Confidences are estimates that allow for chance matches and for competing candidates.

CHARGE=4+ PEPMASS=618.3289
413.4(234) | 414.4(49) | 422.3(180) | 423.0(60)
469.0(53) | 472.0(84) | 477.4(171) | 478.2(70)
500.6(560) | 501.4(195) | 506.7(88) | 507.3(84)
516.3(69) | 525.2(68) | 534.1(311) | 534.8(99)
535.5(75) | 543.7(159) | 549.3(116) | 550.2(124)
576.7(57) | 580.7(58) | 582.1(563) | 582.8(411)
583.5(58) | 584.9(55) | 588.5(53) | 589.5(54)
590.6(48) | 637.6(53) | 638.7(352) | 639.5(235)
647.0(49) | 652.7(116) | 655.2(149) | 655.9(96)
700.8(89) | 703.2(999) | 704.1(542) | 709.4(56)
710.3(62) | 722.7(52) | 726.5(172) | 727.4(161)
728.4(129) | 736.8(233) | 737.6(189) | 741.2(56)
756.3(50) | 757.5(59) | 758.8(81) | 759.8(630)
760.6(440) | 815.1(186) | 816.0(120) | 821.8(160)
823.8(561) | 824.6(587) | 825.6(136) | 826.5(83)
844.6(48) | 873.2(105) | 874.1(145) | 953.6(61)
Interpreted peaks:
y7^2: 422.3
y8^2 +V: 472.0
y10^2 +YG: 582.1
y11^2 +I: 638.7
y12^2 +E: 703.2
y13^2 +L: 759.8
y14^2 +Q: 823.8
y15^2 +V: 873.2
b5: 516.3
b7 +PL: 726.5
b8^2 +V: 413.4
b9 +Q: 953.6
b9^2: 477.4
b10^2 +L: 534.1
b12^2 +EI: 655.2
b13^2 +Y: 736.8
b7-NH3: 709.4
Peptide matches:
* SNKADPLVQLEIYGVPEDQAKR (0.99)
Molecular formula: C108H176N30O36 | Calculated monoisotopic mass: 2469.2864 Da | Bonds covered: 10 of 21 | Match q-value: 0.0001 | Order not fixed by the main ion series: S1-D5, P6-L7, P16-R22

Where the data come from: Material from Gallus gallus was analysed. Conditions of this sample: material: spermatozoa. Digest: trypsin. Run on LTQ Orbitrap Velos. Fragment masses are of low resolution, good to about 0.5 m/z.